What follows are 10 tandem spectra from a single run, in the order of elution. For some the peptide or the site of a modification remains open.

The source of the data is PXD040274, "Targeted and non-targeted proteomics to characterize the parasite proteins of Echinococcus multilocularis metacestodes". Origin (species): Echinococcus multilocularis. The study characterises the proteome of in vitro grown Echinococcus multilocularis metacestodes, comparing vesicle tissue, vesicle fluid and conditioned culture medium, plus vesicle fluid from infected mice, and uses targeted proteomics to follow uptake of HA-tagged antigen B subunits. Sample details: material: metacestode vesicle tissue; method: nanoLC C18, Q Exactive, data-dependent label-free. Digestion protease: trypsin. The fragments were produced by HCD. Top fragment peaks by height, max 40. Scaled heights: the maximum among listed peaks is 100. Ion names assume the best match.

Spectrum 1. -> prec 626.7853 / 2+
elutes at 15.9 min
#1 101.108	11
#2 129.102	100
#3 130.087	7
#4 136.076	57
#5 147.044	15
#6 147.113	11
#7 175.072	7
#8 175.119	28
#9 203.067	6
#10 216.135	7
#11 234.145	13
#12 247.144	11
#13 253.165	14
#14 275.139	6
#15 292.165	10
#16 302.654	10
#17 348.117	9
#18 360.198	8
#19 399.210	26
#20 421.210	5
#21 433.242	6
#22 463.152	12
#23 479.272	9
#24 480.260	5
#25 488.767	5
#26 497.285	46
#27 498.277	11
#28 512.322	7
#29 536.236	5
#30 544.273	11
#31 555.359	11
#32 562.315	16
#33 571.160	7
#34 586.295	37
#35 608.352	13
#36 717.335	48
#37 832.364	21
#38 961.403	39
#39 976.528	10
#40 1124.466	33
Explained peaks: 175.119 [y1+] | 360.198 [y3+] | 586.295 [y5+] | 717.335 [y6+] | 832.364 [y7+] | 961.403 [y8+] | 1124.466 [y9+] | 292.165 [b2+] | 421.210 [b3+] | 536.236 [b4+] | 275.139 [b2-NH3+] | 101.108 [a1+] | 136.076 [immonium Y]
Peptide call: KYEDMPENAR, very high, 99%
Bonds covered: 7 of 9
From protein: Adenylosuccinate synthetase (EmuJ_001056900, A0A068YL28)

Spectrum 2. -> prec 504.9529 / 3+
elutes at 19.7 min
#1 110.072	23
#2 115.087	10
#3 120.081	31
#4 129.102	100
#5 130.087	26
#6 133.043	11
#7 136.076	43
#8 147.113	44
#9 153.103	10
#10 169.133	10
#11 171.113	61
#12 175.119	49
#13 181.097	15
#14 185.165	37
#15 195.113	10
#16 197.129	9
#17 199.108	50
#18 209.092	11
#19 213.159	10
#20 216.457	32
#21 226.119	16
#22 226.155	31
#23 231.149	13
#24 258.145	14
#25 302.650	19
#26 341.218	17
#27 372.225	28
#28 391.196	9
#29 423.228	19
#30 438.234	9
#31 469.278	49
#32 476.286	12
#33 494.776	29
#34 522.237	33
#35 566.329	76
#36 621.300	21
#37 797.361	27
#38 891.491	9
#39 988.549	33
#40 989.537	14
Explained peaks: 147.113 [y1+] | 372.225 [y3+] | 469.278 [y4+] | 566.329 [y5+] | 891.491 [y8+] | 988.549 [y9+] | 494.776 [y9++] | 199.108 [b2+] | 129.102 [y1-H2O+] | 130.087 [y1-NH3+] | 258.145 [y2-NH3+] | 181.097 [b2-H2O+] | 171.113 [a2+] | 169.133 [internal-PV-CO] | 195.113 [internal-PP] | 197.129 [internal-PV] | 226.119 [internal-PQ] | 226.155 [internal-PK] | 423.228 [internal-PPVE]
Peptide call: TPTPKPPVEPPPQK, very high, 99%
Bonds covered: 7 of 13
From protein: Ras GTPase activating protein binding protein 1 (EmuJ_000170000, A0A087W075)

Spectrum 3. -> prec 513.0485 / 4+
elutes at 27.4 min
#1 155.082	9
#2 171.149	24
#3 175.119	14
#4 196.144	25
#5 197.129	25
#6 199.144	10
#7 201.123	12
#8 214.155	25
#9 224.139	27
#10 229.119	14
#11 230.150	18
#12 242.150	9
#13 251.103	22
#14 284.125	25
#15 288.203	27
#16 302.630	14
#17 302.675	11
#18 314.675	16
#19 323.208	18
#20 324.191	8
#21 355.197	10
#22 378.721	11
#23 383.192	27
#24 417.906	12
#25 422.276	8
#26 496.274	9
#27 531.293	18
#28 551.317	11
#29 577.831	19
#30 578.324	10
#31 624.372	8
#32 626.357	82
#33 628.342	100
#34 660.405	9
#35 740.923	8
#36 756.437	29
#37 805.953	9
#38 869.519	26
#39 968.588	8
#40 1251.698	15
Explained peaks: 175.119 [y1+] | 288.203 [y2+] | 531.293 [y4+] | 628.342 [y5+] | 314.675 [y5++] | 756.437 [y6+] | 378.721 [y6++] | 869.519 [y7+] | 968.588 [y8+] | 577.831 [y10++] | 1251.698 [y11+] | 626.357 [y11++] | 417.906 [y11+++] | 740.923 [y13++] | 242.150 [b2+] | 224.139 [b2-H2O+] | 323.208 [b3-H2O+] | 324.191 [b3-NH3+] | 422.276 [b4-H2O+] | 551.317 [b5-H2O+] | 214.155 [a2+] | 155.082 [internal-PG] | 171.149 [internal-VV-CO] | 199.144 [internal-VV] | 201.123 [internal-VE-CO] | 229.119 [internal-VE] | 230.150 [internal-TK] | 284.125 [internal-PGE] | 383.192 [internal-PGEV] | 496.274 [internal-PGEVI] | 624.372 [internal-PGEVIK]
Peptide call: QLVVETKPGEVIKPNELR, very high, 99%
Bonds covered: 11 of 17
From protein: DnaJ subfamily A (EmuJ_000101800, A0A087VYQ3)

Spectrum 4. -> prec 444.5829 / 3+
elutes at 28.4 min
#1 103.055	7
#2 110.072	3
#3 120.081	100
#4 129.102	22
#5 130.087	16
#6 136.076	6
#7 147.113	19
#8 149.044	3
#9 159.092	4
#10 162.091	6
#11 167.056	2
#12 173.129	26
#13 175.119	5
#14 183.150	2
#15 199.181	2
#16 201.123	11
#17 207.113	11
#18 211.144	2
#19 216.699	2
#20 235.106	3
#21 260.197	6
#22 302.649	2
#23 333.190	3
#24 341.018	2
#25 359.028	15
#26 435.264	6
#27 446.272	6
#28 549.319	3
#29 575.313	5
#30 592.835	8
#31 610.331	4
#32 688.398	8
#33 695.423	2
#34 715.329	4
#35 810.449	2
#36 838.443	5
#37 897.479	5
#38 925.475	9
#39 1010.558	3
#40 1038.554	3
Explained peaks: 147.113 [y1+] | 260.197 [y2+] | 435.264 [y7++] | 549.319 [y9++] | 592.835 [y10++] | 235.106 [b2+] | 129.102 [y1-H2O+] | 130.087 [y1-NH3+] | 207.113 [a2+] | 183.150 [internal-PL-CO] | 211.144 [internal-PL] | 120.081 [immonium F]
Peptide call: FSLDNREPLIK, very high, 99%
Bonds covered: 5 of 10
From protein: T-complex protein 1 subunit epsilon (EmuJ_000717700, A0A068Y534)
Probably mixed in: SLLELGTR, 2+, precursor 444.76. Ions: 175.119 [y1+] | 201.123 [b2+] | 333.190 [y3+] | 446.272 [y4+] | 575.313 [y5+] | 688.398 [y6+]

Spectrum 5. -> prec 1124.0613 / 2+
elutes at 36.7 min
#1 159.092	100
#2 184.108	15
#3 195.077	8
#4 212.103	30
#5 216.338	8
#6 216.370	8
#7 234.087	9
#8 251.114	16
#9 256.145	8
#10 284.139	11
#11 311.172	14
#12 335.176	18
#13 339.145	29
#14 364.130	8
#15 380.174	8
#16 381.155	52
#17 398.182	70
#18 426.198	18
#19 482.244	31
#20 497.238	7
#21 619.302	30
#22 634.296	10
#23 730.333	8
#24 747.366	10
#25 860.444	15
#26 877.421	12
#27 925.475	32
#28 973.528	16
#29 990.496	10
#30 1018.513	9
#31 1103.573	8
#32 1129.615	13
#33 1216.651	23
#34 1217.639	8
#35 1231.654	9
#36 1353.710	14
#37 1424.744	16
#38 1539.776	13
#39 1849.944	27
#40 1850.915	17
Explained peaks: 335.176 [y3+] | 482.244 [y4+] | 619.302 [y5+] | 747.366 [y6+] | 860.444 [y7+] | 973.528 [y8+] | 1129.615 [y10+] | 1216.651 [y11+] | 1353.710 [y12+] | 1424.744 [y13+] | 1539.776 [y14+] | 1849.944 [y17+] | 925.475 [y17++] | 1018.513 [y18++] | 212.103 [b2+] | 398.182 [b3+] | 730.333 [y6-NH3+] | 195.077 [b2-NH3+] | 380.174 [b3-H2O+] | 381.155 [b3-NH3+] | 184.108 [a2+] | 256.145 [internal-PW-CO] | 284.139 [internal-PW] | 311.172 [internal-PNV] | 426.198 [internal-PNVD] | 497.238 [internal-PNVDA] | 634.296 [internal-PNVDAH] | 159.092 [immonium W]
Peptide call: NPWPNVDAHSGVLLQHFGMK, very high, 99%
Bonds covered: 13 of 19
From protein: Citrate synthase (EmuJ_001028500, A0A068YK77)

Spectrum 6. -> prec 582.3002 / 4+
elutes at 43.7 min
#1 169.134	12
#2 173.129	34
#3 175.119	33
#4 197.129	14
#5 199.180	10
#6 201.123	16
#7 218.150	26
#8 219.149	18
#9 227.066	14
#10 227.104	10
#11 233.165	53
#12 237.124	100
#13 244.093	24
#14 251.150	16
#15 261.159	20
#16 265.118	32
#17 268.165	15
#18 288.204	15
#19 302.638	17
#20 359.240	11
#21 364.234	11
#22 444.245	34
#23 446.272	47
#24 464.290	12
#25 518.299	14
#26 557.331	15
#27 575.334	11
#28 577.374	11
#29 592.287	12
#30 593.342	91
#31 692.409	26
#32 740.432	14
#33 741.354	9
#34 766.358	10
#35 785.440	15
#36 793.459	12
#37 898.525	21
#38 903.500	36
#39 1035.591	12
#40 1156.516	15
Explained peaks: 175.119 [y1+] | 288.204 [y2+] | 359.240 [y3+] | 446.272 [y4+] | 593.342 [y5+] | 692.409 [y6+] | 793.459 [y7+] | 265.118 [b2+] | 575.334 [y5-H2O+] | 237.124 [a2+] | 173.129 [internal-TV-CO] | 201.123 [internal-TV] | 251.150 [internal-HI]
Peptide call: TYFVDEHITQADLTVFSALR, high, 90%
Bonds covered: 8 of 19
From protein: Eukaryotic translation elongation factor 1 (EmuJ_000113800, A0A087VYS3)
Probably mixed in: DQQIILHLLDIPEAK, 3+, precursor 582.66. Ions: 218.150 [y2+] | 244.093 [b2+] | 444.245 [y4+] | 557.331 [y5+] | 785.440 [y7+] | 898.525 [y8+] | 1035.591 [y9+]

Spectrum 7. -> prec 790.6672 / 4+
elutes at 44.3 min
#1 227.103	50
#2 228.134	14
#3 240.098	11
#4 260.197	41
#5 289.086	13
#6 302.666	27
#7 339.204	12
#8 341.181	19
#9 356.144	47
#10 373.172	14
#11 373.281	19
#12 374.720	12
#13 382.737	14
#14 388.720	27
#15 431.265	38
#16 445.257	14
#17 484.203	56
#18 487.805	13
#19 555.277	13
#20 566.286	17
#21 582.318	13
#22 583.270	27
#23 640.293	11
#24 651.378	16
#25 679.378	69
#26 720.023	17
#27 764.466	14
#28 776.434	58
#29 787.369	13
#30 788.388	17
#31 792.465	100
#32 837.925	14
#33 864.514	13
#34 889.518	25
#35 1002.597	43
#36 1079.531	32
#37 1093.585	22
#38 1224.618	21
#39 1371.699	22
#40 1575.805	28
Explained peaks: 260.197 [y2+] | 373.281 [y3+] | 864.514 [y7+] | 1093.585 [y9+] | 1224.618 [y10+] | 1371.699 [y11+] | 1575.805 [y13+] | 788.388 [y13++] | 837.925 [y14++] | 1079.531 [y18++] | 720.023 [y18+++] | 679.378 [b7+] | 792.465 [b8+] | 889.518 [b9+] | 445.257 [b9++] | 1002.597 [b10+] | 764.466 [a8+] | 227.103 [internal-PE] | 228.134 [internal-QV] | 339.204 [internal-GPAI] | 341.181 [internal-PDK] | 356.144 [internal-PEE] | 373.172 [internal-DEK] | 484.203 [internal-PEEQ] | 566.286 [internal-PLPEE] | 583.270 [internal-PEEQV] | 640.293 [internal-PEEQVG]
Peptide call: LPDKGPAIPLPEEQVGFFMNDEKYAILK, high, 90%
Bonds covered: 12 of 27
From protein: Gelsolin (EmuJ_000882300, A0A068Y9I0)

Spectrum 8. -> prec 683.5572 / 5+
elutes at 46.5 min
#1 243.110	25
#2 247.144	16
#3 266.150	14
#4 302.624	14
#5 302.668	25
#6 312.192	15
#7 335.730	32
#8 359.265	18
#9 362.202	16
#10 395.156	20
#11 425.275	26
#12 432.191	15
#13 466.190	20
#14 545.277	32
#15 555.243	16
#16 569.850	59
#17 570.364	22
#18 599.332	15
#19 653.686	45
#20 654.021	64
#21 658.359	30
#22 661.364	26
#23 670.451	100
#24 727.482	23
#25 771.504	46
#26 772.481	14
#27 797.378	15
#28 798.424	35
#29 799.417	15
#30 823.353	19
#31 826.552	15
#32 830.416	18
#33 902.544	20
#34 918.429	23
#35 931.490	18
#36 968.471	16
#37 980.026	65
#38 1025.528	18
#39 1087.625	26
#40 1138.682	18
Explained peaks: 359.265 [y3+] | 670.451 [y6+] | 335.730 [y6++] | 771.504 [y7+] | 902.544 [y8+] | 1087.625 [y11+] | 599.332 [y12-H2O++] | 555.243 [b6-NH3+] | 797.378 [b8-NH3+] | 918.429 [b17-H2O++] | 968.471 [b18-NH3++] | 243.110 [internal-QGG] | 312.192 [internal-PTI] | 425.275 [internal-PTIL]
Peptide call: QVDSAAELFQHLQSGQNVFVQGGAMTPTILVK, low, 60%
Probably mixed in: ILASC[Carbamidomethyl]IIPPAVNQVEVNIHWLNTK, 4+, precursor 683.13. Ions: 362.202 [y3+] | 545.277 [b5+] | 658.359 [b6+] | 798.424 [y6+]

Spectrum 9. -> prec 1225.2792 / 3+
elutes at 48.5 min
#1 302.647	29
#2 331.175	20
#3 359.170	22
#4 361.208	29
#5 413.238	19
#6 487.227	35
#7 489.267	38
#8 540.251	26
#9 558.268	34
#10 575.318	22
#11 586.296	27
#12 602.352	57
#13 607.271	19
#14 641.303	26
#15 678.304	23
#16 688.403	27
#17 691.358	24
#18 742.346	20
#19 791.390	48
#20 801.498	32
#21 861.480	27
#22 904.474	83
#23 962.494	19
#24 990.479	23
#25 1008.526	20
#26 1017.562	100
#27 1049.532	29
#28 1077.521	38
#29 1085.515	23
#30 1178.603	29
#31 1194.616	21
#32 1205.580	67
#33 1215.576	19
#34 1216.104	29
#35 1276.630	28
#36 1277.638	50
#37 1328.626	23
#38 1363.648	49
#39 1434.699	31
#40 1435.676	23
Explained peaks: 691.358 [y6+] | 861.480 [y8+] | 962.494 [y9+] | 1049.532 [y10+] | 1178.603 [y11+] | 1277.638 [y12+] | 1276.630 [b12-H2O+]
Peptide call: ITVFQEM[Oxidation]SASAIPWSQAGAEYIVESTGINTTVEK, low, 60%

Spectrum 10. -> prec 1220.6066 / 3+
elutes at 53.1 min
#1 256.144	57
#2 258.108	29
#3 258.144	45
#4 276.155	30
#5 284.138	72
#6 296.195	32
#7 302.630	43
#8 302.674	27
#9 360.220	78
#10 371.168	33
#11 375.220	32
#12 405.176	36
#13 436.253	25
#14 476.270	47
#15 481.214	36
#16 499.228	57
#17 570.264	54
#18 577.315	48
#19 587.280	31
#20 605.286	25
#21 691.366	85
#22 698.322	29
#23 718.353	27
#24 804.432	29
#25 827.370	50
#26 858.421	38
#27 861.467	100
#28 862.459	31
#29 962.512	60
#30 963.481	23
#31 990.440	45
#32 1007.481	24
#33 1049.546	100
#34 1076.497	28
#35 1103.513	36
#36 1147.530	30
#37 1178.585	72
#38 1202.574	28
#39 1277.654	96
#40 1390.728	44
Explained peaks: 276.155 [y2+] | 375.220 [y3+] | 476.270 [y4+] | 577.315 [y5+] | 691.366 [y6+] | 804.432 [y7+] | 861.467 [y8+] | 962.512 [y9+] | 1049.546 [y10+] | 1178.585 [y11+] | 1277.654 [y12+] | 1390.728 [y13+] | 1007.481 [b9+] | 258.144 [y2-H2O+] | 296.195 [b3-H2O+] | 1076.497 [b10-H2O+] | 1147.530 [b11-H2O+] | 258.108 [internal-QE] | 405.176 [internal-FQE]
Peptide call: ITVFQEMSASAVPW[Oxidation]SQAGAEYIVESTGINTTVEK, low, 45% or ITVFQEM[Oxidation]SASAVPWSQAGAEYIVESTGINTTVEK, low, 40% or ITVFQEMSASAVP[Oxidation]WSQAGAEYIVESTGINTTVEK, very low, 5%
From protein: Glyceraldehyde-3-phosphate dehydrogenase (Q27652)